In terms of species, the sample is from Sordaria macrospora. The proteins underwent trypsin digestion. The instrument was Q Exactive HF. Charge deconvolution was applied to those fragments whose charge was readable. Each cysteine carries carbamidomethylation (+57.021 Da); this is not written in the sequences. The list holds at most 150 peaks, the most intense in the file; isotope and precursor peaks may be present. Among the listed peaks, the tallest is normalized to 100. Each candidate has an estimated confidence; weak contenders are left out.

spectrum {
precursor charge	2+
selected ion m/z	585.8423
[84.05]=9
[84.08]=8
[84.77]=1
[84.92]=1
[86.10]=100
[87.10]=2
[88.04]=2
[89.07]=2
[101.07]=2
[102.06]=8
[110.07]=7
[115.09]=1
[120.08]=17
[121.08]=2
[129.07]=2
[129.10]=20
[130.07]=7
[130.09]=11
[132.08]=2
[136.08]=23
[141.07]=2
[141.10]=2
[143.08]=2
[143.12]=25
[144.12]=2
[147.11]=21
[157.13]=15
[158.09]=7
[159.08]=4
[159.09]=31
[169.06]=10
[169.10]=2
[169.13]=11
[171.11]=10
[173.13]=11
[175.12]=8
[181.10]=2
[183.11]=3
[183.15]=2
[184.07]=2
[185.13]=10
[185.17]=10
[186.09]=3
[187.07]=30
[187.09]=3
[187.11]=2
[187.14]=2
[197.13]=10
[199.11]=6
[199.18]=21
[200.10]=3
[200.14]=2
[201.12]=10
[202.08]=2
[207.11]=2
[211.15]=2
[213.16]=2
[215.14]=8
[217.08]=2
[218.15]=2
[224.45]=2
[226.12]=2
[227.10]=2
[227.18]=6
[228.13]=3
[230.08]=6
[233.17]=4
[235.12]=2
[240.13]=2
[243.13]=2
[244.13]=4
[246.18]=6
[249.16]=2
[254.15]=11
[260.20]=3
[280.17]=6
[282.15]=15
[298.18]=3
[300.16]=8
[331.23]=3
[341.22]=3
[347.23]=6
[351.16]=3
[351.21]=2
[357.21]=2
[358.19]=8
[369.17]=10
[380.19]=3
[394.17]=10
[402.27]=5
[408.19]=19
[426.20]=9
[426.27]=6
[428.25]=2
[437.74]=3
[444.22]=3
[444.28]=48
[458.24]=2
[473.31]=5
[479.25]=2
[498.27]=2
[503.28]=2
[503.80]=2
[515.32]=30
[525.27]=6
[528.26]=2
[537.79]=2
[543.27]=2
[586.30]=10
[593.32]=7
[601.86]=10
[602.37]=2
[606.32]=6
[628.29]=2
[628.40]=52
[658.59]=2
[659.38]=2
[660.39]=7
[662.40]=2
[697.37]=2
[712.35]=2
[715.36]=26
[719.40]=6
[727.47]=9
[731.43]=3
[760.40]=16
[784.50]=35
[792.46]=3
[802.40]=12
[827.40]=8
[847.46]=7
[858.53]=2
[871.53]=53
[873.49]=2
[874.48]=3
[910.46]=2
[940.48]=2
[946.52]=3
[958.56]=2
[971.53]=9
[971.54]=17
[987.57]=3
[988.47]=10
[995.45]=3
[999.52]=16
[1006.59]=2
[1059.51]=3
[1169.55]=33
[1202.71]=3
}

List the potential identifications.
- EGLSGVIAPTVK (0.99)

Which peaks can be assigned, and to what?
y(1): 147.11
y(2): 246.18
y(3): 347.23
y(4): 444.28
y(5): 515.32
y(6): 628.40
y(7): 727.47
y(8): 784.50
y(9): 871.53
b(2): 187.07
b(3): 300.16
y(1)-H2O: 129.10
y(1)-NH3: 130.09
y(4)-H2O: 426.27
b(2)-H2O: 169.06
b(3)-H2O: 282.15
b(4)-H2O: 369.17
b(5)-H2O: 426.20
b(6)-H2O: 525.27
a(1): 102.06
a(2): 159.08
int. AP-CO: 141.10
int. GL-CO: 143.12
int. IA-CO: 157.13
int. AP: 169.10
int. GL: 171.11
int. LS-CO: 173.13
int. PT-H2O: 181.10
int. LS-H2O: 183.11
int. IA: 185.13
int. VI-CO: 185.17
int. PT: 199.11
int. LS: 201.12
int. VI: 213.16
int. SGV-H2O: 226.12
int. SGV: 244.13
int. PTV-H2O: 280.17
int. PTV: 298.18
int. GVIA: 341.22
int. LSGV: 357.21
imm(E-H2O): 84.05
imm(K-NH3): 84.08
imm(L/I): 86.10
imm(L/I) M+1: 87.10
int. GL-CO M+1: 144.12

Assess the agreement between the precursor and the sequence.
+3.8 ppm, based on a calculated m/z of 585.8401.

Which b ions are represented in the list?
b2 and b3.

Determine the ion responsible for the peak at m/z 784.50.
For m/z 784.50, the assignment is y(8): the last 8 residues (GVIAPTVK), charge 1+.

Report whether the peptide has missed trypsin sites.
No, none.